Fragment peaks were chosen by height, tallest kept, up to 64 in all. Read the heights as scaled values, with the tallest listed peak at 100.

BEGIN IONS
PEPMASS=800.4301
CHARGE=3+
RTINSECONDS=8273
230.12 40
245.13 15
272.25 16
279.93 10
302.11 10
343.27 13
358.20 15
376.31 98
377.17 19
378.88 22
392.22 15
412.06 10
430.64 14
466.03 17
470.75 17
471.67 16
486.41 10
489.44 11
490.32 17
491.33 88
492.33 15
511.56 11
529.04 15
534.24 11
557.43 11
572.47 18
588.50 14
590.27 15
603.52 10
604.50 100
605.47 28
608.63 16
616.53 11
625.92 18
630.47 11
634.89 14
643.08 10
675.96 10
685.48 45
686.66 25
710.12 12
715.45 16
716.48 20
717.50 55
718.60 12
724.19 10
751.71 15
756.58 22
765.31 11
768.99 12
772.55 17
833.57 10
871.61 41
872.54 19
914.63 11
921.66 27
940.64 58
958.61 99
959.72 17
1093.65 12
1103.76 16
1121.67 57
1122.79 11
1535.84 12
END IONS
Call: [TMT6plex]-LGGS[Formyl]LADSYLDEGFLLDK[TMT6plex]
Assignment confidence: probable
Modifications: a TMT 6/10/11-plex tag on the N-terminus, formylation on S4 and a TMT 6/10/11-plex tag on K18
Theoretical neutral mass: 2398.2674 Da
Mass error: +0.5 ppm
Backbone bonds with an ion: 13 of 17
Protein's organism: Homo sapiens
Precursor neutral mass: 2398.268 Da
Assigned peaks: 343.27 b1, 376.31 y1, 377.17 y1 13C, 491.33 y2, 492.33 y2 13C, 572.47 b4, 604.50 y3, 605.47 y3 13C, 685.48 b5, 686.66 b5 13C, 717.50 y4, 718.60 y4 13C, 756.58 b6, 765.31 y11++, 871.61 b7, 872.54 b7 13C, 914.63 y14++, 921.66 y6, 940.64 b8-H2O, 958.61 b8, 959.72 b8 13C, 1121.67 b9, 1122.79 b9 13C, 1535.84 b13

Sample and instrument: The sample material stems from Homo sapiens. Protein digestion was performed with trypsin. MS/MS on Orbitrap Fusion, fragmentation by HCD. Fragment masses are of low resolution, good to about 0.5 m/z.